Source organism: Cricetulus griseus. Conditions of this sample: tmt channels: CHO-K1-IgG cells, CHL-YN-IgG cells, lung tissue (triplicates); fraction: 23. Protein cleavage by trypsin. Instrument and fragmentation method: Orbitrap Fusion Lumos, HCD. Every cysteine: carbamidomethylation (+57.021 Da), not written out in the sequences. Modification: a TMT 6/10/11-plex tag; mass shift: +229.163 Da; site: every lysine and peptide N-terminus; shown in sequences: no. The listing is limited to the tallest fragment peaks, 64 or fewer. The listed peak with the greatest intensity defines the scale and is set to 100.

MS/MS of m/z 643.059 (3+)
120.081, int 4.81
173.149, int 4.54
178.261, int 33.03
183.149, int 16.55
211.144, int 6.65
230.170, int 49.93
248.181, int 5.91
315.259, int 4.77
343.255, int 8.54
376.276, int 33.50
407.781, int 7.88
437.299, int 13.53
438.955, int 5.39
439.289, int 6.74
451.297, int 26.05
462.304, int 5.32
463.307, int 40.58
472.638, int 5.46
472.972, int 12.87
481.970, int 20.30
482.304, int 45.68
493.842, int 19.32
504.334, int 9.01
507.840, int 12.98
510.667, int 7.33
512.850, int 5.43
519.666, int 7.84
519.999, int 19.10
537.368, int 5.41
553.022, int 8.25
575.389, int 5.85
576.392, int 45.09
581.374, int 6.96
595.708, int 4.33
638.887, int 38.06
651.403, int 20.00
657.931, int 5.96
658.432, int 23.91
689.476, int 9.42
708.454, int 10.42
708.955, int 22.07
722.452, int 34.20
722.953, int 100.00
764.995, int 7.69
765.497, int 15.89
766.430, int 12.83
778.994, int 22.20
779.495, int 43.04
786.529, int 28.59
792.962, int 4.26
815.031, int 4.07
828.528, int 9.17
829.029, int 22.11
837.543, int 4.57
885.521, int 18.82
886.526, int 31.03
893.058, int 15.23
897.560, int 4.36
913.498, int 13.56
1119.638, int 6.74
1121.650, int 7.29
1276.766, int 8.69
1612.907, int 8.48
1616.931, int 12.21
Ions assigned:
376.276: y1
504.334: y2
651.403: y3
766.430: y4
913.498: y5
792.962: y9^2+
343.255: b1
407.781: b3^2+
451.297: b4^2+
507.840: b5^2+
581.374: b6^2+
1276.766: b7
638.887: b7^2+
315.259: a1
120.081: imm. F
230.170: cleaved tag
Suggested sequence: LKNSLFDFQK
How sure: 0.99
Next best: none found
Modifications: only the fixed ones
Elemental formula: C82[13C]12H150N17[15N]3O22
Calculated mass: 1926.1547 Da
Intensity explained: 24%
Bond coverage: 8 of 9
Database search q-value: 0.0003
Measured neutral mass: 1926.155 Da
Order not shown by the fragments: K2-N3